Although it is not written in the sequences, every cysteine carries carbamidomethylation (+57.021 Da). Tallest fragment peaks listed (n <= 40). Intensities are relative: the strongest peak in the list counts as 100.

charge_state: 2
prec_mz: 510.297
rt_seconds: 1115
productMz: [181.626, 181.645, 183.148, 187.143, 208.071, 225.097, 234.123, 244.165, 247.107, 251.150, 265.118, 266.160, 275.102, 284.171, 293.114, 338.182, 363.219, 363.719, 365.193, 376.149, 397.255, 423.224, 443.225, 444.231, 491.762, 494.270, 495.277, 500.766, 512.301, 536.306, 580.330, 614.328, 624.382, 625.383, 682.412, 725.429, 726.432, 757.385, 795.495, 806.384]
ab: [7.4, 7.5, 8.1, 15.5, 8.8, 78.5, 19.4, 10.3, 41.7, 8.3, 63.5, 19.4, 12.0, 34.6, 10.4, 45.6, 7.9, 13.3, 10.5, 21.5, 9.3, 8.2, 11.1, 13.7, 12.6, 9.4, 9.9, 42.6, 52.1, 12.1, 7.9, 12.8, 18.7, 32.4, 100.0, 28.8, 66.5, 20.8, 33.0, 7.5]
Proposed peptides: none found
Measured neutral mass: 1018.579 Da

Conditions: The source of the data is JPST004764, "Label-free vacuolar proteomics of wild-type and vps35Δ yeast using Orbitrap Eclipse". The sample derives from Saccharomyces cerevisiae. Sample conditions: strain: BY4741; material: isolated vacuoles; genotype: wild type; time: stationary phase. Proteins were subjected to digestion with trypsin. The spectra come from Orbitrap Eclipse, and fragmentation was by HCD.